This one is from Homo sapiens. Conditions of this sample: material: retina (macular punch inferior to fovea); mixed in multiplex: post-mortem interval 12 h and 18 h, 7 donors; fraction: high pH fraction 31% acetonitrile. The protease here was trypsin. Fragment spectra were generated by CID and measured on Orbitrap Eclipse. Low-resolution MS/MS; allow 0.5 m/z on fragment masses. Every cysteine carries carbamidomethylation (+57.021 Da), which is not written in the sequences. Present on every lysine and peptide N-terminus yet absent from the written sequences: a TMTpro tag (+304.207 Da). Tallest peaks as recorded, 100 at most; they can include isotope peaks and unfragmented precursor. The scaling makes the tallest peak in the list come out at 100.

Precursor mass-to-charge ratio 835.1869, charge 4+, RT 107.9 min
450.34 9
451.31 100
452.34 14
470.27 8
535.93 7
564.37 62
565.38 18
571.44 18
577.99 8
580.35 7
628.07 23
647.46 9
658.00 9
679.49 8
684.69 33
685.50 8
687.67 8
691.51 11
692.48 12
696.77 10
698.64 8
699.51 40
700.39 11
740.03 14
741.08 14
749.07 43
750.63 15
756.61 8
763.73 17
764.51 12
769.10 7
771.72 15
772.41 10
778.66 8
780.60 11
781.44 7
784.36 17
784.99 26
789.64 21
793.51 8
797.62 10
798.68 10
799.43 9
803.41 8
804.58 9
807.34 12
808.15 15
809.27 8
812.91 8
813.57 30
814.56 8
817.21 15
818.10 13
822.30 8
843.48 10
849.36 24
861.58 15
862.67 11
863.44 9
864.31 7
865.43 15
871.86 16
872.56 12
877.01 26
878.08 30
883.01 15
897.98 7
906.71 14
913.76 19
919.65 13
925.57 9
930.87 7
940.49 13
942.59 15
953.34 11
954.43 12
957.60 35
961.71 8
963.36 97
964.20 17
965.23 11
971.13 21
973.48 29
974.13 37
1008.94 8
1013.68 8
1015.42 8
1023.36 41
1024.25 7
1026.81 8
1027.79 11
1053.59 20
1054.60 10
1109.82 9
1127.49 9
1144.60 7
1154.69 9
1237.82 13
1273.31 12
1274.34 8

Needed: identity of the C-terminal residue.
Lysine (K).

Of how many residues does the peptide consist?
Its length is 23 residues.

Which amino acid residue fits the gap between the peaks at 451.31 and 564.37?
Subtraction gives 113.06, which matches the residue mass of leucine or isoleucine (L/I) (113.08).

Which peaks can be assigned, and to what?
451.31 (y1); 564.37 (y2); 692.48 (y3); 793.51 (y4); 789.64 (y11^2); 906.71 (y13^2); 971.13 (y14^2); 940.49 (b5); 1053.59 (b6); 1154.69 (b7); 699.51 (b9^2); 973.48 (b14^2); 1023.36 (b15^2); 1144.60 (b17^2); 1237.82 (b18^2); 1273.31 (b19^2); 807.34 (b11^2 or b4-H2O); 452.34 (y1 13C); 565.38 (y2 13C); 1054.60 (b6 13C)

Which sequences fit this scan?
ILMYDITNEESFNAVQDWATQIK
Confidence in the match: confident, 99%

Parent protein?
Ras-related protein Rab-3B (RAB3B, P20337), residues 99 to 121.

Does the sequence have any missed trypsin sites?
No site was missed.

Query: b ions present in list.
b5, b6, b7, b9, b14, b15, b17, b18 and b19.

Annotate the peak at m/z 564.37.
m/z 564.37 is labelled y2, which refers to the last 2 residues (IK), charge 1+.